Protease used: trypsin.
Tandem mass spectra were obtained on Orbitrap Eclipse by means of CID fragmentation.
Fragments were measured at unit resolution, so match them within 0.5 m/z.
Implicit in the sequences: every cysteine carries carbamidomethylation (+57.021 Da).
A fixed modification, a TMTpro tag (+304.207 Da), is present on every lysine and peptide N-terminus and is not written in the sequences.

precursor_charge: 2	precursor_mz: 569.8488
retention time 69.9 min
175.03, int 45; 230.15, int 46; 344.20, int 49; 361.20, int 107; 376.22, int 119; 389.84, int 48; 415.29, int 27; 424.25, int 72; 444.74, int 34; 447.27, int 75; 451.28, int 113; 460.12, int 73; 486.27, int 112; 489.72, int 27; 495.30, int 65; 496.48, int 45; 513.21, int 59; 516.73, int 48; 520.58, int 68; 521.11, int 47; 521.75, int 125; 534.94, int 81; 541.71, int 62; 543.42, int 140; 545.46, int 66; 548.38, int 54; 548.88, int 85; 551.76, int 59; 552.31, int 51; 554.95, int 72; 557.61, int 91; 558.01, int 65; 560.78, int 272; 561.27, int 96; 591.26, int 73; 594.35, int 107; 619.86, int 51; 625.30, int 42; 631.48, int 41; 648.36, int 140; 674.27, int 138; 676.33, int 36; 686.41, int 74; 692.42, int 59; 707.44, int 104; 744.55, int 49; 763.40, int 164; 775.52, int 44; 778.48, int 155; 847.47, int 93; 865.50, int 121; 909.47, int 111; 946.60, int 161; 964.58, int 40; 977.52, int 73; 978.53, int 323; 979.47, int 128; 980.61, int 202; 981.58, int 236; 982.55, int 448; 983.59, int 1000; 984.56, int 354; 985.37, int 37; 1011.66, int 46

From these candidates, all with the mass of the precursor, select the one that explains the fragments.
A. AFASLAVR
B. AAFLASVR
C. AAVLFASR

Answer: B (AAFLASVR).

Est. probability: 99%
Peak labels:
560.78	parent-H2O++
763.40	y(7)+
946.60	b(7)-H2O+
778.48	b(5)+
865.50	b(6)+
376.22	b(1)+
361.20	y(3)+
594.35	b(3)+
707.44	b(4)+
847.47	b(6)-H2O+
447.27	b(2)+
545.46	y(5)+
692.42	y(6)+
344.20	y(3)-NH3+
175.03	y(1)+
964.58	b(7)+
415.29	y(4)-NH3+